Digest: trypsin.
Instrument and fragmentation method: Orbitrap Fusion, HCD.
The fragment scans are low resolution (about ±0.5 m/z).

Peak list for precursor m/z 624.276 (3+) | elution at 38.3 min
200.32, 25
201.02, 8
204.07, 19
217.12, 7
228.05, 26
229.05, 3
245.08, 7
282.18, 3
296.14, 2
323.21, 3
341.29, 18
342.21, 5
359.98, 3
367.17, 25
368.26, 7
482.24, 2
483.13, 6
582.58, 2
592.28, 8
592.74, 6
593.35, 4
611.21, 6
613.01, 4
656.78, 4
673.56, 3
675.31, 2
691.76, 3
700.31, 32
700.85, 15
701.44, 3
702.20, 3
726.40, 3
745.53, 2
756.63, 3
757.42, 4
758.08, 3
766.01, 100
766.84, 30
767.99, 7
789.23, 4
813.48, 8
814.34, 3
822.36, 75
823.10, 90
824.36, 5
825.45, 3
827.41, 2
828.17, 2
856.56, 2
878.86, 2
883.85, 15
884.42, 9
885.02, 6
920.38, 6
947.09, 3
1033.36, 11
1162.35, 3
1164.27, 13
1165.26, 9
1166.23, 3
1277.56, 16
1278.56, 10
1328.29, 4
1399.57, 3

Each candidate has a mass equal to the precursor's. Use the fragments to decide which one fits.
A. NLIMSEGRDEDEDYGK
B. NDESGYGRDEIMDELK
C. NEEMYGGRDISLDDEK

A, peptide NLIMSEGRDEDEDYGK. Compare the matched b and y ions: 15 for A, 2 for B and 3 for C.

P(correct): 0.99
Interpreted peaks:
- 204.07: y2
- 228.05: b2
- 323.21: b3-H2O
- 341.29: b3
- 367.17: y3
- 368.26: y3 13C
- 482.24: y4
- 592.28: y10++
- 611.21: y5
- 656.78: y11++
- 700.31: y12++
- 726.40: y6
- 766.01: y13++
- 813.48: y14-H2O++
- 822.36: y14++
- 878.86: y15++
- 884.42: b8-NH3
- 1399.57: y12